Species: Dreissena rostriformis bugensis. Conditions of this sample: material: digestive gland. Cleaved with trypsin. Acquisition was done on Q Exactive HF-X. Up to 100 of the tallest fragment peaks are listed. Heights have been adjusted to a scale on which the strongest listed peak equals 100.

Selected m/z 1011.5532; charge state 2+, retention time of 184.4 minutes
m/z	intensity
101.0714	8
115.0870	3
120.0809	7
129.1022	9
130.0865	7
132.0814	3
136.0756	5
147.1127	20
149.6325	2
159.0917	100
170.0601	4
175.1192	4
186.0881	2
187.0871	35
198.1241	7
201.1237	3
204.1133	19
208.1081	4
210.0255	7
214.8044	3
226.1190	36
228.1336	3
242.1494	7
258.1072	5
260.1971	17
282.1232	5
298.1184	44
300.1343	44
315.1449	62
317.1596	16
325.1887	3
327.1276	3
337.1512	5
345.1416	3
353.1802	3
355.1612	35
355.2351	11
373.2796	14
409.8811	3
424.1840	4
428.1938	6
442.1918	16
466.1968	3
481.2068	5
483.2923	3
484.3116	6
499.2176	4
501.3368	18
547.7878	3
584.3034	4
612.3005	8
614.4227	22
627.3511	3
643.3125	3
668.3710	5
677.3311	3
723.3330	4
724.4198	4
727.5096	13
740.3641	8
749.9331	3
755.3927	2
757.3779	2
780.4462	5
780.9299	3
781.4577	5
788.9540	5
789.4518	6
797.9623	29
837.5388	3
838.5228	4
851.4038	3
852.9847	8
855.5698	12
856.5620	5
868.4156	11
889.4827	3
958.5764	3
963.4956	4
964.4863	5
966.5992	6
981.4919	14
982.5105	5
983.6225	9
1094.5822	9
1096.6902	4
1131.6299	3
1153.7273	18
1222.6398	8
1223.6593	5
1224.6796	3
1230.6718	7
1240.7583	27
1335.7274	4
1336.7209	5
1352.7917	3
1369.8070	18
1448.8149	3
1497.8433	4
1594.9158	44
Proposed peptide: [Acetyl]-AWQPQESGLQQILQLLK, 99%
Modifications: acetylation on the N-terminus
Calculated monoisotopic mass: 2021.0946 Da
Precursor error: -1.3 ppm
Share of listed intensity explained: 66%
Bond coverage: 14 of 16
Order not shown by the fragments: A1-W2, G8-L9
Fragment matches: 147.1127 [y(1)]; 260.1971 [y(2)]; 373.2796 [y(3)]; 501.3368 [y(4)]; 614.4227 [y(5)]; 727.5096 [y(6)]; 855.5698 [y(7)]; 983.6225 [y(8)]; 1153.7273 [y(10)]; 1240.7583 [y(11)]; 1369.8070 [y(12)]; 1497.8433 [y(13)]; 1594.9158 [y(14)]; 797.9623 [y(14)^2+]; 300.1343 [b(2)]; 428.1938 [b(3)]; 129.1022 [y(1)-H2O]; 130.0865 [y(1)-NH3]; 484.3116 [y(4)-NH3]; 966.5992 [y(8)-NH3]; 1352.7917 [y(12)-NH3]; 788.9540 [y(14)-H2O^2+]; 789.4518 [y(14)-NH3^2+]; 852.9847 [y(15)-H2O^2+]; 282.1232 [b(2)-H2O]; 198.1241 [QP-CO internal]; 226.1190 [QP internal]; 242.1494 [LQ internal]; 258.1072 [QE internal]; 315.1449 [WQ internal]; 327.1276 [QES-H2O internal]; 337.1512 [PQE-H2O internal]; 345.1416 [QES internal]; 355.1612 [PQE internal]; 355.2351 [QIL internal]; 442.1918 [PQES internal]; 483.2923 [LQQI internal]; 499.2176 [PQESG internal]; 612.3005 [PQESGL internal]; 101.0714 [imm. Q]; 159.0917 [imm. W]